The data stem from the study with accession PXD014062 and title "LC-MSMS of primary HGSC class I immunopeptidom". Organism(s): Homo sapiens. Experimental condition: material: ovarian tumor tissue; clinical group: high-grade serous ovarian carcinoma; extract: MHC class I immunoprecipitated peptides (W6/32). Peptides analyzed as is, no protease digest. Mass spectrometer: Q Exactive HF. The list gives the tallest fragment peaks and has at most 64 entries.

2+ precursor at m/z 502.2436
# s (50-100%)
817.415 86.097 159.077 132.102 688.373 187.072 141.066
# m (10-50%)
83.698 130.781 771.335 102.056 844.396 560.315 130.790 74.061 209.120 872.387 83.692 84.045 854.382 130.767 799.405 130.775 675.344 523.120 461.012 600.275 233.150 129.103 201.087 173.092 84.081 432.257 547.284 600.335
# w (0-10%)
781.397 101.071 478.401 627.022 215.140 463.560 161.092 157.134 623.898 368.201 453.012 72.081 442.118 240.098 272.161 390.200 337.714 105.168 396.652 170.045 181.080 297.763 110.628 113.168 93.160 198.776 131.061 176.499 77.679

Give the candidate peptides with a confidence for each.
GEEQRGGGTL (confidence 99%)

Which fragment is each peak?
74.061 is imm T | 84.045 is imm E-H2O | 86.097 is imm L/I | 101.071 is imm Q | 102.056 is imm E | 132.102 is y1 | 159.077 is a2 | 187.072 is b2 | 215.140 is y2-H2O | 233.150 is y2 | 272.161 is y3-H2O | 560.315 is y6 | 600.275 is b5 | 688.373 is y7 | 771.335 is b8 | 799.405 is y8-H2O | 817.415 is y8 | 844.396 is a9 | 854.382 is b9-H2O | 872.387 is b9

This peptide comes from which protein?
Deoxyribonuclease-2-alpha (DNASE2, O00115), residues 317 to 326.

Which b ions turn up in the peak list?
b2, b5, b8 and b9.

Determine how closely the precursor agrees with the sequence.
The calculated m/z is 502.2438, so the error is -0.4 ppm.